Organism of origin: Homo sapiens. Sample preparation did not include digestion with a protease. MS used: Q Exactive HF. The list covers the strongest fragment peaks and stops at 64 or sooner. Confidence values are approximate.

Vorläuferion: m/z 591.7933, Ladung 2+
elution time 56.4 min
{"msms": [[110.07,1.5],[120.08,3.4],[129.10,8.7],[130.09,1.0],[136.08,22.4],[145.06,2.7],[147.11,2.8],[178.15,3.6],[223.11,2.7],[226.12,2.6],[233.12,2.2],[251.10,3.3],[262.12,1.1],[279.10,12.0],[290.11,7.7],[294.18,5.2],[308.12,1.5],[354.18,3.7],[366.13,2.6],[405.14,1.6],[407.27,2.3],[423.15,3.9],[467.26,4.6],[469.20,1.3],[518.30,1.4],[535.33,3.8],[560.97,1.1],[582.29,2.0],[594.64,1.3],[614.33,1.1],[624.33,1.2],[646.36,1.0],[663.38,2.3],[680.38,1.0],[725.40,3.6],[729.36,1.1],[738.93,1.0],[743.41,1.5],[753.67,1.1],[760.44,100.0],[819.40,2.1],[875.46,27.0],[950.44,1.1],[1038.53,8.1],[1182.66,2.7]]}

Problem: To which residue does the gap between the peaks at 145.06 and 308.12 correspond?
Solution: Observed 163.06, residue mass 163.06, matched to tyrosine (Y).

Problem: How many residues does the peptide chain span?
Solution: It contains 10 residues.

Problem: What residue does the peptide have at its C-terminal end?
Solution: Lysine, symbol K.

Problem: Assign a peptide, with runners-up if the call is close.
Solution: GSYDPQQIFK, probability 99%

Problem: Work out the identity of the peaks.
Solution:
- immonium F, 120.08
- y1-H2O, 129.10
- y1-NH3, 130.09
- immonium Y, 136.08
- b2, 145.06
- y1, 147.11
- internal SY-CO, 223.11
- internal PQ, 226.12
- internal SY, 251.10
- internal YD, 279.10
- b3-H2O, 290.11
- y2, 294.18
- b3, 308.12
- internal PQQ, 354.18
- internal SYD, 366.13
- b4-H2O, 405.14
- y3, 407.27
- b4, 423.15
- internal PQQI, 467.26
- internal DPQQ, 469.20
- y4-NH3, 518.30
- y4, 535.33
- internal PQQIF, 614.33
- y5-NH3, 646.36
- y5, 663.38
- y6-NH3, 743.41
- y6, 760.44
- y7, 875.46
- y8, 1038.53